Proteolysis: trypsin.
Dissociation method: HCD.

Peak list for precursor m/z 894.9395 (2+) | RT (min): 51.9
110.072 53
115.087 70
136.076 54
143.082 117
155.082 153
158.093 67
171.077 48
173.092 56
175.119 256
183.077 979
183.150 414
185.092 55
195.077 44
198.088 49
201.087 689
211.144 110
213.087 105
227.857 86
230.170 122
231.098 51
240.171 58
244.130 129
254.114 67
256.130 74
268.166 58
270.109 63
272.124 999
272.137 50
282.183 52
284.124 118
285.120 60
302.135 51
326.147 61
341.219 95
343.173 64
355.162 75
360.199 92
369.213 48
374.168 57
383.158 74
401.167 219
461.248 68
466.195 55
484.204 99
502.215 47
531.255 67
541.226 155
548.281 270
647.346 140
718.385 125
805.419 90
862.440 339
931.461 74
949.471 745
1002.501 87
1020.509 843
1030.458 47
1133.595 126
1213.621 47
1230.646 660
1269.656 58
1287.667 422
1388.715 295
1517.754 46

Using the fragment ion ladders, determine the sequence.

Precursor neutral mass is 1787.864 Da (m/z 894.9395, charge state 2+).

y series, reading in from the C-terminus, initial value water plus a proton (19.018):
y1 175.119: +156.101 = R
y3 360.199: +185.080 = a gap consistent with A + N, or G + Q
y4 461.248: +101.049 = T
y5 548.281: +87.033 = S
y6 647.346: +99.065 = V
y7 718.385: +71.039 = A
y8 805.419: +87.034 = S
y9 862.440: +57.021 = G
y10 949.471: +87.031 = S
y11 1020.509: +71.038 = A
y12 1133.595: +113.086 = L/I
y13 1230.646: +97.051 = P
y14 1287.667: +57.021 = G
y15 1388.715: +101.048 = T
y16 1517.754: +129.039 = E
Spacing between the final y ion and MH+: 271.12 = a gap consistent with D + R

Start at 1.007 (a proton) and follow the b series from the N-terminus:
b2 201.087: +200.080 = a gap consistent with A + E
b3 272.124: +71.037 = A
b4 401.167: +129.043 = E
b5 502.215: +101.048 = T

Putting the steps together: {200.080}AETGPLASGSAVST{185.080}R. This is not a full sequence. L is written for L/I.

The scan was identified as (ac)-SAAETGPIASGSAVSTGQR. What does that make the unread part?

Gap 200.080 -> (ac)-SA (200.080)
Gap 185.080 -> GQ (185.080)
Its calculated mass is 1787.865 Da, and the precursor gives 1787.864.

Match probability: 99%
Explained peaks: 115.087 is int(AA-CO); 143.082 is int(AA); 155.082 is int(GP); 158.093 is y(1)-NH3; 173.092 is a(2); 175.119 is y(1); 183.077 is b(2)-H2O; 183.150 is int(PI-CO); 201.087 is b(2); 211.144 is int(PI); 213.087 is int(ET-H2O); 231.098 is int(ET); 244.130 is a(3); 254.114 is b(3)-H2O; 256.130 is int(TGP); 268.166 is int(GPI); 272.124 is b(3); 282.183 is int(PIA); 284.124 is int(AET-H2O); 302.135 is int(AET); 343.173 is y(3)-NH3; 360.199 is y(3); 369.213 is int(TGPI); 374.168 is int(STGQ); 383.158 is b(4)-H2O; 401.167 is b(4); 461.248 is y(4); 484.204 is b(5)-H2O; 502.215 is b(5); 531.255 is y(5)-NH3; 541.226 is b(6)-H2O; 548.281 is y(5); 647.346 is y(6); 718.385 is y(7); 805.419 is y(8); 862.440 is y(9); 931.461 is y(10)-H2O; 949.471 is y(10); 1002.501 is y(11)-H2O; 1020.509 is y(11); 1133.595 is y(12); 1213.621 is y(13)-NH3; 1230.646 is y(13); 1269.656 is y(14)-H2O; 1287.667 is y(14); 1388.715 is y(15); 1517.754 is y(16)